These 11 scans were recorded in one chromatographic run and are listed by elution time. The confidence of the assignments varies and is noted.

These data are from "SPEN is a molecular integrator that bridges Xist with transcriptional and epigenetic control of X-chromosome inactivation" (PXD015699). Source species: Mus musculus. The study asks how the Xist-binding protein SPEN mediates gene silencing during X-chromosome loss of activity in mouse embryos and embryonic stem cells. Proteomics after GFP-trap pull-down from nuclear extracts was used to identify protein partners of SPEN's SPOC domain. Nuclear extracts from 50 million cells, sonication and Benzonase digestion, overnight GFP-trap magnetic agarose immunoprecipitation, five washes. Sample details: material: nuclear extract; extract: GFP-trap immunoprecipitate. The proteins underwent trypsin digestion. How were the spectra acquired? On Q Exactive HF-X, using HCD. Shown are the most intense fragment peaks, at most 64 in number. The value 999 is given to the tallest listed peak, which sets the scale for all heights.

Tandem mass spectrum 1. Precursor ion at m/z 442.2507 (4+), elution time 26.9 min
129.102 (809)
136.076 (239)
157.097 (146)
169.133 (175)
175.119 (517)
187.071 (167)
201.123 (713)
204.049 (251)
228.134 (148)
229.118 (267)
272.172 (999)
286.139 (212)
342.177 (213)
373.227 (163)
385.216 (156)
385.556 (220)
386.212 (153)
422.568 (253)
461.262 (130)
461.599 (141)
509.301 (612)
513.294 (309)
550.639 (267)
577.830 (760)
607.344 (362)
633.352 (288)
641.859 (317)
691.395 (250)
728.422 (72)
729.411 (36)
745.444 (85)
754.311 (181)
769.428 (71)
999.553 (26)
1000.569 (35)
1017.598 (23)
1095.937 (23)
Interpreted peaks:
- y1 +R, 175.12
- y6, 745.44
- y6²⁺, 373.23
- y9 +GSK, 1017.60
- y9²⁺, 509.30
- y10²⁺ +H, 577.83
- y10³⁺, 385.56
- y11²⁺ +Q, 641.86
- y12²⁺ +V, 691.40
- y12³⁺, 461.26
- y14³⁺ +GV, 513.29
- b2 +VE, 229.12
- b3 +G, 286.14
- y6-NH3, 728.42
- y9-NH3, 1000.57
- y11-NH3²⁺, 633.35
- a2, 201.12
- int GV-CO, 129.10
- int GV, 157.10
- int EG, 187.07
- int VQ, 228.13
- y12³⁺ M+1, 461.60
Rank 1: VEGVVQHGSKPGLFRR, probability 0.99
Explained intensity: 65%

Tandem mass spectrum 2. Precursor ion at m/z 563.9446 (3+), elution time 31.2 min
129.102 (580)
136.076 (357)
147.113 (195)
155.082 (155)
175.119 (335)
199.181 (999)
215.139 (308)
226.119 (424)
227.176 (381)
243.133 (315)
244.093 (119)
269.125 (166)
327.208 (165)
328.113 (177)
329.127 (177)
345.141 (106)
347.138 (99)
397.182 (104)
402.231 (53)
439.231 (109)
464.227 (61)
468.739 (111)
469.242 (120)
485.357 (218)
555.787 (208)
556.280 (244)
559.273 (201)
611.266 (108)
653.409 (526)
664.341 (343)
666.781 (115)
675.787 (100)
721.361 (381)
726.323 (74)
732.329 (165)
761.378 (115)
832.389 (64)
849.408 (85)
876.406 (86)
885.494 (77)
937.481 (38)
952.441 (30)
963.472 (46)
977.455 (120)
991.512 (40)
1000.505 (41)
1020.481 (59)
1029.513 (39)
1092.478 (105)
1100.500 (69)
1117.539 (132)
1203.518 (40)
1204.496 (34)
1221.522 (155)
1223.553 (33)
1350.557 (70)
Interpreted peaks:
- y1 +K, 147.11
- y6, 761.38
- y7 +D, 876.41
- y8 +T, 977.46
- y9 +D, 1092.48
- y10 +E, 1221.52
- y10²⁺, 611.27
- y11 +E, 1350.56
- y11²⁺, 675.79
- y12²⁺ +I, 732.33
- b2 +LI, 227.18
- y1-H2O, 129.10
- y10-H2O, 1203.52
- y10-NH3, 1204.50
- y11-H2O²⁺, 666.78
- a2, 199.18
Rank 1: LIIEEDTDNENEKK, probability 0.99
Explained intensity: 34%
Probably co-isolated: MSQPQPGNQGPQTYR [z=3] - y1 175.12, b3 347.14, y3 439.23, y5 664.34, y6 721.36, b7 726.32, y9 1020.48, y10 1117.54

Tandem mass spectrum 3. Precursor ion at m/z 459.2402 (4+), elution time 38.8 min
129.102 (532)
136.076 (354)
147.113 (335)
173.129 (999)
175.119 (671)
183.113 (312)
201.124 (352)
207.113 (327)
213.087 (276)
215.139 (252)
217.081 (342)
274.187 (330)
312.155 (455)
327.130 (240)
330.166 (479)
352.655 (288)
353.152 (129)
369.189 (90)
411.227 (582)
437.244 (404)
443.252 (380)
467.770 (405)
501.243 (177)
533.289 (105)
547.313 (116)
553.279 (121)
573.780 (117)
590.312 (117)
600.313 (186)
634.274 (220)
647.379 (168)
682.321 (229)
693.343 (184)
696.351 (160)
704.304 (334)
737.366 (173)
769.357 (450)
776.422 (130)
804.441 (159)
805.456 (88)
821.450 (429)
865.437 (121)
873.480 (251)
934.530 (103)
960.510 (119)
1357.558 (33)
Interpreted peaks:
- y1 +K, 147.11
- y7, 821.45
- y7²⁺, 411.23
- y8 +L, 934.53
- y8²⁺, 467.77
- y9²⁺ +M, 533.29
- y10²⁺ +N, 590.31
- y12²⁺ +PD, 696.35
- b2 +IS, 201.12
- b3 +E, 330.17
- b4 +L, 443.25
- y1-H2O, 129.10
- b2-H2O, 183.11
- b3-H2O, 312.16
- a2, 173.13
- int PD, 213.09
- int SE, 217.08
- int PDN, 327.13
Rank 1: ISELPDNMLSTSRKDK, probability 0.99
Explained intensity: 51%

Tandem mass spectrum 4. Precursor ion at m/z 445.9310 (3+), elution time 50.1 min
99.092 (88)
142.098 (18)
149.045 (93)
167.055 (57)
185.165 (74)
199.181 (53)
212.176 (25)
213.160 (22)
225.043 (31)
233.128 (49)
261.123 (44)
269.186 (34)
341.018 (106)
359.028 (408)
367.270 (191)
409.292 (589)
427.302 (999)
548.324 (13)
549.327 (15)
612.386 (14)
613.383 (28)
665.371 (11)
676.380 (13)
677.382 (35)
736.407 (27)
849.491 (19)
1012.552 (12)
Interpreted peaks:
- y5, 665.37
- y6 +A, 736.41
- y7 +I, 849.49
- y8 +Y, 1012.55
- a2, 199.18
Rank 1: IIPYIASQFRK, probability 0.90
Explained intensity: 4%

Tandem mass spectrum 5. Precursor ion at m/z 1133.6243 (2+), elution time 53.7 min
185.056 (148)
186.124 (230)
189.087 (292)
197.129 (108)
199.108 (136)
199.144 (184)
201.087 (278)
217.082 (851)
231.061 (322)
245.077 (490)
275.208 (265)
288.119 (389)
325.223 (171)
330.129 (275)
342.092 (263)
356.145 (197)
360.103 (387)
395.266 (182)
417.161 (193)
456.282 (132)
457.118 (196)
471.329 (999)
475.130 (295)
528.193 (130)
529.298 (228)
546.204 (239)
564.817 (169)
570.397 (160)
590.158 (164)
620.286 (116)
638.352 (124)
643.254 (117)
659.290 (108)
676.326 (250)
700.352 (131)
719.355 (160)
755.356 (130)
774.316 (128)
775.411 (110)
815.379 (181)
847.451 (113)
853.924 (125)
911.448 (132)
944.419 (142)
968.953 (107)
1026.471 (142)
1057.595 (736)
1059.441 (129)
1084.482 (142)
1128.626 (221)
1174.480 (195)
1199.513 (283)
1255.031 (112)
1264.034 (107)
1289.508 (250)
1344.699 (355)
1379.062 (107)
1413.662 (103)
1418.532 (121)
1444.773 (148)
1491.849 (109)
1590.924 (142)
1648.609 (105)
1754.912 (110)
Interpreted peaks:
- y6, 676.33
- y17, 1754.91
- b2 +VV, 199.14
- b15, 1491.85
- b16 +V, 1590.92
- y2-NH3, 217.08
- y3-NH3, 288.12
- b4-H2O, 395.27
Rank 1: VVLTVSSGGQHTVLLVKDQAQS, probability 0.60; else other, probability 0.40

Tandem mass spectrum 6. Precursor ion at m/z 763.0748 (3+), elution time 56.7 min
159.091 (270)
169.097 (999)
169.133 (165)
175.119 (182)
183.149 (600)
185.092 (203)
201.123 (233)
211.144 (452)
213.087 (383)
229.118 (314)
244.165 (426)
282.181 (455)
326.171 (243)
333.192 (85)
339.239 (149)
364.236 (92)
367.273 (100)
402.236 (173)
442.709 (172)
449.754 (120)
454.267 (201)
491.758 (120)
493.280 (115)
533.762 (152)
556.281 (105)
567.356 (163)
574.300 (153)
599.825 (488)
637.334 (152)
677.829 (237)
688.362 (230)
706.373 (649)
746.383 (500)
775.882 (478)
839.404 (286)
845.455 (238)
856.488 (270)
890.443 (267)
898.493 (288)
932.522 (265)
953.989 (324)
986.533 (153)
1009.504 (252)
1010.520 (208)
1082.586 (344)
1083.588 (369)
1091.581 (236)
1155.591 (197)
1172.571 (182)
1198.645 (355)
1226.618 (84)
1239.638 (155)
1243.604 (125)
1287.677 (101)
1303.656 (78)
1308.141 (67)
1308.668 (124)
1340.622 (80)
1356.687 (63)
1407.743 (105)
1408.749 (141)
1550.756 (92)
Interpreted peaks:
- y2 +WK, 333.19
- y5 +GPS, 574.30
- y7 +TA, 746.38
- y8 +V, 845.46
- y9²⁺ +H, 491.76
- y10²⁺ +E, 556.28
- y12 +ND, 1340.62
- y14 +PI, 1550.76
- y14²⁺, 775.88
- y17²⁺ +KDL, 953.99
- y18²⁺ +L, 1010.52
- y19³⁺ +P, 706.37
- imm. W, 159.09
Rank 1: VAPLKDLPINDEHVTAGPSWK, probability 0.99
Explained intensity: 22%
Probably co-isolated: LIHEPSAALLAYGIGQDHPTGK [z=3] - b3 364.24, y4 402.24, b4 493.28, y8 839.40, b9 932.52, y10 1009.50, y11 1172.57, y12 1243.60, y13 1356.69

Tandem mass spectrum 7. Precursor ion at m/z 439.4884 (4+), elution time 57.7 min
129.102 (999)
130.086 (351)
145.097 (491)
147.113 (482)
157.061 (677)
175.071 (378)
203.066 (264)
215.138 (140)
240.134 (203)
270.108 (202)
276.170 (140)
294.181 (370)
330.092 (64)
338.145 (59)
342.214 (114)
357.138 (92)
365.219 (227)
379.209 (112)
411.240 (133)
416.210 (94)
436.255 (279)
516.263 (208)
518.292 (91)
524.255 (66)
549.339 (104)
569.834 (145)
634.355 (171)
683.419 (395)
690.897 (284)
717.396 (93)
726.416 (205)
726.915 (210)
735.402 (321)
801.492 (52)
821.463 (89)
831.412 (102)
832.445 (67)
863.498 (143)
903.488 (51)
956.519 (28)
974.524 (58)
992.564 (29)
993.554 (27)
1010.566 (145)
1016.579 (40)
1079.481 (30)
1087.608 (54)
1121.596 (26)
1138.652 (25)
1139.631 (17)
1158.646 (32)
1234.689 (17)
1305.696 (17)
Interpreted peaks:
- y1 +K, 147.11
- y2 +F, 294.18
- y3 +A, 365.22
- y4 +A, 436.26
- y5 +I, 549.34
- y7 +GE, 735.40
- y8 +K, 863.50
- y9 +F, 1010.57
- y10 +K, 1138.65
- y10²⁺, 569.83
- y11²⁺ +E, 634.36
- y12²⁺ +L, 690.90
- y13²⁺ +A, 726.42
- y14³⁺ +T, 518.29
- b2 +SD, 203.07
- y1-H2O, 129.10
- y1-NH3, 130.09
- y2-H2O, 276.17
- y7-H2O, 717.40
- y9-H2O, 992.56
- b4-H2O, 357.14
- a2, 175.07
- y13²⁺ M+1, 726.92
Rank 1: SDTALEKFKGEIAAFK, probability 0.99
Explained intensity: 60%

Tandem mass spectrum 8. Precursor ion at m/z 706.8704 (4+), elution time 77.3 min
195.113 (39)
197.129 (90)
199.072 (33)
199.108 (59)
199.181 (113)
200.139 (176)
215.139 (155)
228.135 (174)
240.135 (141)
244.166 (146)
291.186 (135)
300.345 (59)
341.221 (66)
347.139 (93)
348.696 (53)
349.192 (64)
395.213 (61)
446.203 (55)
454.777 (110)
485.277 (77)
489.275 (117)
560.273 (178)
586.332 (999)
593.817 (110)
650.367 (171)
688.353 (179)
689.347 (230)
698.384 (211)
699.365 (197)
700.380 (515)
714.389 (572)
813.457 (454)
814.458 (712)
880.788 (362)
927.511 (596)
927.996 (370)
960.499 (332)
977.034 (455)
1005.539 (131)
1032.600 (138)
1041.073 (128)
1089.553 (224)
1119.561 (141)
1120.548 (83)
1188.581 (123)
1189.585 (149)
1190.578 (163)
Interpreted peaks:
- y4²⁺, 291.19
- y5²⁺ +D, 348.70
- y7²⁺ +LV, 454.78
- y9²⁺ +YD, 593.82
- y10²⁺ +I, 650.37
- y11²⁺ +Q, 714.39
- y15²⁺, 927.51
- y16²⁺ +V, 977.03
- y17²⁺ +K, 1041.07
- y22³⁺, 880.79
- y8-H2O, 1005.54
- int VQL, 341.22
Rank 1: ALEDADEKVQLANQIYDLVDRHLR, probability 0.90
Explained intensity: 29%

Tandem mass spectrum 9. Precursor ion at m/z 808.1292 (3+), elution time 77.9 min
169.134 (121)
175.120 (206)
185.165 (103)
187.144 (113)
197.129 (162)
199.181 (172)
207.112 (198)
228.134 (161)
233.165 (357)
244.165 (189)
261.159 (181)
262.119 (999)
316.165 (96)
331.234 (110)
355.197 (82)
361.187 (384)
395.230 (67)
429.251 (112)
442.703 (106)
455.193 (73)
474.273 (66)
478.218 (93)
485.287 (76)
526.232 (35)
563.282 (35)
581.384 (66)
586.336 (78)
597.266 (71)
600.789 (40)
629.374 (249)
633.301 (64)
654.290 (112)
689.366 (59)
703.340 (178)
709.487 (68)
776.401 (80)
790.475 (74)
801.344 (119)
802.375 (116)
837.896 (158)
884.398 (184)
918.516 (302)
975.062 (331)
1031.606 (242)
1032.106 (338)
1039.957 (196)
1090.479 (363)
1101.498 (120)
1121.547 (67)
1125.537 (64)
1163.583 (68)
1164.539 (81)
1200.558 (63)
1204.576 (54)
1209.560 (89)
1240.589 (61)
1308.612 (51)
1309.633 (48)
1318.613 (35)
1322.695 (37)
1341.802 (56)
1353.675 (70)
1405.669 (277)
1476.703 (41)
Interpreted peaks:
- y3 +LAK, 331.23
- y5 +HI, 581.38
- y11, 1341.80
- y15²⁺, 918.52
- y16²⁺ +L, 975.06
- y17²⁺ +L, 1031.61
- b2 +FN, 262.12
- b3 +V, 361.19
- b4 +L, 474.27
- y17²⁺ M+1, 1032.11
Rank 1: FNVLLTTYEYIIKDKHILAK, probability 0.90
Explained intensity: 32%

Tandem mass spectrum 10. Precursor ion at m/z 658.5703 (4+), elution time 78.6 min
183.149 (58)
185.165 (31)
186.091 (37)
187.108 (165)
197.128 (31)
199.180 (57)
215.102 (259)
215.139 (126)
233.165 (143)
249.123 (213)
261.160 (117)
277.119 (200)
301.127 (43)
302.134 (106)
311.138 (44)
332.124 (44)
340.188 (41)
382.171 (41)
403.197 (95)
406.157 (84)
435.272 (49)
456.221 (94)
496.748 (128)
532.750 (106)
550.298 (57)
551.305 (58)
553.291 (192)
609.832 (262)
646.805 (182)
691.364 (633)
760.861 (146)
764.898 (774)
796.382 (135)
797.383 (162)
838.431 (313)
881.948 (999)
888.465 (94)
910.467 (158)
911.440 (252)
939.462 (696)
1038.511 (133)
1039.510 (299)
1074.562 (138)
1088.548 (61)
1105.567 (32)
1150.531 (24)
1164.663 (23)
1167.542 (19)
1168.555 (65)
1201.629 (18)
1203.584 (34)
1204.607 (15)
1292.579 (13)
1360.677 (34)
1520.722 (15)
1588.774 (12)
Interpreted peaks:
- y7, 911.44
- y7²⁺, 456.22
- b2 +YH, 301.13
- b8²⁺, 532.75
- b10 +LD, 1292.58
- b10²⁺, 646.81
- b12 +LD, 1520.72
- b12²⁺, 760.86
- y6-H2O, 796.38
- b19-H2O²⁺, 1168.56
Rank 1: YHQHLQEQLDLDLSPLEYMMK, probability 0.90
Explained intensity: 13%

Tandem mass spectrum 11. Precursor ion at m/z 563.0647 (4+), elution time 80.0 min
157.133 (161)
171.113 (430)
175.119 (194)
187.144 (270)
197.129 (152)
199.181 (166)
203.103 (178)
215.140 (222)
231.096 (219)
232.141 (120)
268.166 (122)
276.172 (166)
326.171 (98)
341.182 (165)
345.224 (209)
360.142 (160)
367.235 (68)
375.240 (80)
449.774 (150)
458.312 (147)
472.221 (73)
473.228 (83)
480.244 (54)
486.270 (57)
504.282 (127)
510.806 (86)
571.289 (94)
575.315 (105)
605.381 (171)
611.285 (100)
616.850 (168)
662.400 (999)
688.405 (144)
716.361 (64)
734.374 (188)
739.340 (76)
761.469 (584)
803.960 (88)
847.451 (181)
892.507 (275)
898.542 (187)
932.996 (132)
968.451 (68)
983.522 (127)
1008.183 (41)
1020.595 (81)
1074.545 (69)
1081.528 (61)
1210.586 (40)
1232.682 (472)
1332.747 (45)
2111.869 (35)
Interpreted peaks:
- y1 +R, 175.12
- y2 +G, 232.14
- y3 +I, 345.22
- y4 +I, 458.31
- y5 +F, 605.38
- y6 +G, 662.40
- y7 +V, 761.47
- y8 +M, 892.51
- y9 +K, 1020.60
- y9²⁺, 510.81
- y11 +PD, 1232.68
- y11²⁺, 616.85
- y14²⁺ +FKV, 803.96
- y16²⁺ +EE, 933.00
- y17²⁺ +T, 983.52
- b2 +AV, 171.11
- b4-H2O, 367.24
- int IT-CO, 187.14
- int VP, 197.13
- int TE-CO, 203.10
- int IT, 215.14
- int TE, 231.10
- int FK, 276.17
- int PDK, 341.18
- int TEE, 360.14
- int FKV, 375.24
- int PDKM, 472.22
- int ITEE, 473.23
- int EFKV, 504.28
- int PDKMV, 571.29
Rank 1: AVITEEFKVPDKMVGFIIGR, probability 0.99
Explained intensity: 74%